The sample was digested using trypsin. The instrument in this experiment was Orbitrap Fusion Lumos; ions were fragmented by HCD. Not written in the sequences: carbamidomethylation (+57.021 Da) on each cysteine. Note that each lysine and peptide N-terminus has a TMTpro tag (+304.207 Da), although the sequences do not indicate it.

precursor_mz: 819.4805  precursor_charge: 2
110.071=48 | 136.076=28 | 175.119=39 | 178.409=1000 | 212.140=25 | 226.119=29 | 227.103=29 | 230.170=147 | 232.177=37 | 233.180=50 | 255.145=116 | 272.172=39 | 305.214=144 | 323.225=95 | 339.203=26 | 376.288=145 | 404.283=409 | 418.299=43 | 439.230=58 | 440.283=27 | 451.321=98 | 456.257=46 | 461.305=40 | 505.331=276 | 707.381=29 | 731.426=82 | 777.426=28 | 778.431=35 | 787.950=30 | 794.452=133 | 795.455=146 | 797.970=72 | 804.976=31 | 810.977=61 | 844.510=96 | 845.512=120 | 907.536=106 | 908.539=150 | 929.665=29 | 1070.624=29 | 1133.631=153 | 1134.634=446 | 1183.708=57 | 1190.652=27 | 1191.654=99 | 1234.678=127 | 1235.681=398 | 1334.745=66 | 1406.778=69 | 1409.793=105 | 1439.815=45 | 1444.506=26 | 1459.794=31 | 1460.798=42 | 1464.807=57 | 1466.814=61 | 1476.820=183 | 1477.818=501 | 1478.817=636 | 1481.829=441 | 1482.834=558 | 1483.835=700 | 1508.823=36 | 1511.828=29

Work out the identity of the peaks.
175.12 is y1; 272.17 is y2; 456.26 is y4; 794.45 is y8; 907.54 is y9; 1133.63 is y11; 1234.68 is y12; 404.28 is b1; 505.33 is b2; 731.43 is b4; 844.51 is b5; 255.15 is y2-NH3; 439.23 is y4-NH3; 777.43 is y8-NH3; 376.29 is a1; 226.12 is int(PAG); 339.20 is int(IPAG); 305.21 is tag ion

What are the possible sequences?
1. VTPEIPAGLPSPR	0.99

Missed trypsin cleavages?
No, none.

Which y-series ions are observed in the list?
y1, y2, y4, y8, y9, y11 and y12.

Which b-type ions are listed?
b1, b2, b4 and b5.

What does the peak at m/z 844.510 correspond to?
What appears at m/z 844.510 is b5, namely the first 5 residues (VTPEI), charge 1+.